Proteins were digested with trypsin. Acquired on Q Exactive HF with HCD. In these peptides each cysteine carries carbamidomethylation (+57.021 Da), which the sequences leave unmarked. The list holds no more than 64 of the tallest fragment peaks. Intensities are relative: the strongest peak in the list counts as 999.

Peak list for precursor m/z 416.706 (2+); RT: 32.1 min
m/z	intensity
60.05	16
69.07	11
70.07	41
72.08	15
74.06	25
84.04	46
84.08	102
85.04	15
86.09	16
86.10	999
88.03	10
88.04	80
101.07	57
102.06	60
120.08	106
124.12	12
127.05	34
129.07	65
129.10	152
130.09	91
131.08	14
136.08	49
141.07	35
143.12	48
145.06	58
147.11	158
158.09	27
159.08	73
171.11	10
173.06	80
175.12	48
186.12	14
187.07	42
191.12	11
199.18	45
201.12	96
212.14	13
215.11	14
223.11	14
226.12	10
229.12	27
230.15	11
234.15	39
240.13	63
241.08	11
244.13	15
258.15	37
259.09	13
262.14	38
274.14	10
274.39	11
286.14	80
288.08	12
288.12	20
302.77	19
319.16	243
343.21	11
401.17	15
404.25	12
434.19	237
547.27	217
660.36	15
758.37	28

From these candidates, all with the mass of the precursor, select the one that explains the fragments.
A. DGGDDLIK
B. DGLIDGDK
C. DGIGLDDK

Choice B (DGLIDGDK). Counting the matched b and y ions gives 3 for A, 9 for B and 7 for C.

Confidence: 0.99
Matched peaks: 84.08 [imm(K-NH3)], 86.10 [imm(L/I)], 88.04 [a1], 129.10 [y1-H2O], 130.09 [y1-NH3], 143.12 [internal-GL-CO], 145.06 [a2], 147.11 [y1], 171.11 [internal-GL], 173.06 [b2], 201.12 [internal-ID-CO], 229.12 [internal-ID], 244.13 [y2-H2O], 258.15 [a3], 262.14 [y2], 274.14 [y5++], 286.14 [b3], 288.08 [internal-DGD], 319.16 [y3], 401.17 [internal-IDGD], 434.19 [y4], 547.27 [y5], 660.36 [y6]